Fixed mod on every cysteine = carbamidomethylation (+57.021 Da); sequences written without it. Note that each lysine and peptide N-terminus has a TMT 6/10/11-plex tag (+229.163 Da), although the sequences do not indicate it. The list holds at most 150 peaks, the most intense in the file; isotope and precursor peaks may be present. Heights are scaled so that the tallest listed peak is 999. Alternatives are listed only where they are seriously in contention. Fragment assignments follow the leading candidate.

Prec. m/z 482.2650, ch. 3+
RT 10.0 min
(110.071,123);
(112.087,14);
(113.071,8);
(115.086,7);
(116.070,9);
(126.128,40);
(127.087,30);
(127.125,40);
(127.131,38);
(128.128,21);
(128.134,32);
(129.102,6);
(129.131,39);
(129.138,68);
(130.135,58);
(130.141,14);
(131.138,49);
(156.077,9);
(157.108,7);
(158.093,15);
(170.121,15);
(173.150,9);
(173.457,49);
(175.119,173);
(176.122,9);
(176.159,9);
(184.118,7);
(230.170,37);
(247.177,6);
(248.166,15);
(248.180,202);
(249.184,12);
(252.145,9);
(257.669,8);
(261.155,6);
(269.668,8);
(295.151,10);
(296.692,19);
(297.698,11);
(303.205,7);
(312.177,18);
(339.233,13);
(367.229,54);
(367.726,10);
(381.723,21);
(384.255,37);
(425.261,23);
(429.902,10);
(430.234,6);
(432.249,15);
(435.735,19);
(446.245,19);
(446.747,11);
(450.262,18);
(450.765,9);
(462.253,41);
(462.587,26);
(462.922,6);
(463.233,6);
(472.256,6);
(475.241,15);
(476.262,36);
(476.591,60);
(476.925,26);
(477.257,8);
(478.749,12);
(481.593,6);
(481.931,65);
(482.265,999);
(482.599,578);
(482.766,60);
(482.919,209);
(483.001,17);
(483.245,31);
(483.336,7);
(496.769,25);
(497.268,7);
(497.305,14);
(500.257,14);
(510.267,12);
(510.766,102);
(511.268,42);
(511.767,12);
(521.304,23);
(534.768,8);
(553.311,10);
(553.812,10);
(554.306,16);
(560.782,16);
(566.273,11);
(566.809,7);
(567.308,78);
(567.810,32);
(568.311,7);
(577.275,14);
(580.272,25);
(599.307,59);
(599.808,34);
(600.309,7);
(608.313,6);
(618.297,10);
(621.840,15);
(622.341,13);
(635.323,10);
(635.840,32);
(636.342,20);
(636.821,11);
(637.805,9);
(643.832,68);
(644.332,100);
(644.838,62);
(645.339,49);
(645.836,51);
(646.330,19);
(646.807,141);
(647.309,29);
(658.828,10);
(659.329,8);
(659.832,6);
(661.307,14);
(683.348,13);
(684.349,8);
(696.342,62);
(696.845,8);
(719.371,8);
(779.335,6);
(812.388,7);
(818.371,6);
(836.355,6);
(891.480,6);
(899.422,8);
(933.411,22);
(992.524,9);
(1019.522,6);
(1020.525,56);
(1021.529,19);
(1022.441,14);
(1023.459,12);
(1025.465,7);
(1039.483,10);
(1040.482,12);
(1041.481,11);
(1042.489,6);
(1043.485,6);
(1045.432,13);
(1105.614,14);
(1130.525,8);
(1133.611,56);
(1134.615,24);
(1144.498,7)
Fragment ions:
* 175.119 = y1 +R
* 312.177 = y2 +H
* 425.261 = y3 +L
* 554.306 = y4 +E
* 891.480 = b6
* 1020.525 = b7 +E
* 1133.611 = b8 +L
* 635.840 = b9(2+) +H
* 157.108 = y1-H2O
* 158.093 = y1-NH3
* 295.151 = y2-NH3
* 992.524 = a7
* 1105.614 = a8
* 476.262 = precursor-H2O(3+)
* 476.591 = precursor-NH3(3+)
* 482.265 = precursor(3+)
* 110.071 = Imm-H
* 112.087 = Imm-R-NH3
* 230.170 = cleaved tag
* 126.128 = reporter
* 127.125 = reporter
* 127.131 = reporter
* 128.128 = reporter
* 128.134 = reporter
* 129.131 = reporter
* 129.138 = reporter
* 130.135 = reporter
* 130.141 = reporter
* 131.138 = reporter
* 176.122 = y1 13C
* 476.925 = precursor-NH3(3+) 13C
* 477.257 = precursor-NH3(3+) 13C2
* 482.599 = precursor(3+) 13C
* 636.342 = b9(2+) 13C
* 1021.529 = b7 13C
* 1134.615 = b8 13C
Peptide: NGETLFELHR
Conf.: favoured, 75%
Competing matches: something else [outside chance, 25%]
Measured neutral mass: 1443.773 Da

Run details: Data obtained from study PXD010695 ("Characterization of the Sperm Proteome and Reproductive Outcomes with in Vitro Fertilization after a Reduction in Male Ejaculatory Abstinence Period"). Origin (species): Homo sapiens. The sample: material: sperm from semen; clinical group: normal. Protease: trypsin. Acquired on Orbitrap Fusion with HCD.